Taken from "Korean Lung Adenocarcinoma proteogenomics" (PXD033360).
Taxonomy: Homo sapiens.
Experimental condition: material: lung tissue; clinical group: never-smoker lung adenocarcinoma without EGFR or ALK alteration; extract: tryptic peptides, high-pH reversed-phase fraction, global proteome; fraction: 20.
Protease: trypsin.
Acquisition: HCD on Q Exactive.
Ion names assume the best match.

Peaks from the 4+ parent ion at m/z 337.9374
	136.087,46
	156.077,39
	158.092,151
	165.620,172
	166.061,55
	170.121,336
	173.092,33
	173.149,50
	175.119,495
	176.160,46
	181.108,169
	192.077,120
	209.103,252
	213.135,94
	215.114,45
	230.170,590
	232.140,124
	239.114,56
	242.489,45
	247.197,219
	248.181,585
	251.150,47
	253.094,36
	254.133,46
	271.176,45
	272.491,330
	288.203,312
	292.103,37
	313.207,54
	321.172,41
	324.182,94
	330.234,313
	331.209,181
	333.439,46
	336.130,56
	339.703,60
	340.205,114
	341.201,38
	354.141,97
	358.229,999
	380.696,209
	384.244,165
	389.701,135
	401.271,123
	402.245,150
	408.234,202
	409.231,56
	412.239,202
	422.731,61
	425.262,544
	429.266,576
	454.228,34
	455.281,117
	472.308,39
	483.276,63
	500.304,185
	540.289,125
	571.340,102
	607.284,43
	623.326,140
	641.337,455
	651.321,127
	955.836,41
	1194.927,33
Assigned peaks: 175.12 is y1 | 288.20 is y2 | 425.26 is y3 | 213.14 is y3^2 | 540.29 is y4 | 641.34 is y5 | 321.17 is y5^2 | 389.70 is y6^2 | 358.23 is b1 | 429.27 is b2 | 500.30 is b3 | 571.34 is b4 | 158.09 is y1-NH3 | 271.18 is y2-NH3 | 408.23 is y3-NH3 | 623.33 is y5-H2O | 380.70 is y6-H2O^2 | 412.24 is b2-NH3 | 483.28 is b3-NH3 | 454.23 is b7-NH3^2 | 330.23 is a1 | 401.27 is a2 | 472.31 is a3 | 333.44 is precursor-H2O^4 | 181.11 is int. AH-CO | 209.10 is int. AH | 239.11 is int. HT | 251.15 is int. HL | 253.09 is int. DH | 336.13 is int. HTD-H2O | 354.14 is int. HTD | 230.17 is intact tag
Best candidate: (+229.16)-QAAAHTDHLR
Posterior probability: 99%
Precursor error: -0.4 ppm | Matched intensity: 65% | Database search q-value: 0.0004 | Protein's organism: Homo sapiens